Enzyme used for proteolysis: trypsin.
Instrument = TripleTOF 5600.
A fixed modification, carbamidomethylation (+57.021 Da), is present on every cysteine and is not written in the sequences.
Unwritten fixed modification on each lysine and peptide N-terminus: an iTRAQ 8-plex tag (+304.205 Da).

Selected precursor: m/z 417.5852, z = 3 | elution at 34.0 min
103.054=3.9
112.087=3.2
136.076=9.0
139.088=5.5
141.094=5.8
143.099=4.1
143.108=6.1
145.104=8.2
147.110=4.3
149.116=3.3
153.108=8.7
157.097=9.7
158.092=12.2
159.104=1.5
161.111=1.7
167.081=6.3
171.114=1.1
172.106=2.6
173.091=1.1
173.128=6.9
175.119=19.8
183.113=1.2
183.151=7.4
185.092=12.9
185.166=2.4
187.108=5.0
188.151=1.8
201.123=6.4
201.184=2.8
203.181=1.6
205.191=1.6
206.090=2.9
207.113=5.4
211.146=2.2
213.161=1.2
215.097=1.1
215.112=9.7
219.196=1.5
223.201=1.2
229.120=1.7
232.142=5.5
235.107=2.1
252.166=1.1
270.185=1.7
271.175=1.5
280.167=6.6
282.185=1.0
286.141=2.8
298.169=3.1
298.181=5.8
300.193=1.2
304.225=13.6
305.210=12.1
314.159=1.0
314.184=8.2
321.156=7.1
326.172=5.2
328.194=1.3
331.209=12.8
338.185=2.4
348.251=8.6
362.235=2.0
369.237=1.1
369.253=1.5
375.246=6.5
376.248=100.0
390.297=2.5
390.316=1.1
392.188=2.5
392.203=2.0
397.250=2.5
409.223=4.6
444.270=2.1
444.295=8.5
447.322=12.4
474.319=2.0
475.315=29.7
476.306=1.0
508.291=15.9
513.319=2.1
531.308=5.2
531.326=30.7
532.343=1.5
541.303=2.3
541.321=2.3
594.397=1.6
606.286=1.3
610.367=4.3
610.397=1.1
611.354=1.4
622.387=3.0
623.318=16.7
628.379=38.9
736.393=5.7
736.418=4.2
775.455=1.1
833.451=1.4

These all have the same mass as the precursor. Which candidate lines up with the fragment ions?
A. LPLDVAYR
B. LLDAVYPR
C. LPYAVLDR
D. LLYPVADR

The answer is A, LPLDVAYR. Totals of matched b and y ions: 7 for A, 2 for B, 3 for C and 2 for D.

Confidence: 99%
Ion assignments: {"175.119": "y1", "623.318": "y5", "508.291": "y4", "158.092": "y1-NH3", "136.076": "imm Y", "321.156": "y2-NH3", "736.393": "y6", "409.223": "y3", "112.087": "imm R-NH3", "390.297": "a1", "392.188": "y3-NH3", "338.185": "y2", "833.451": "y7", "606.286": "y5-NH3"}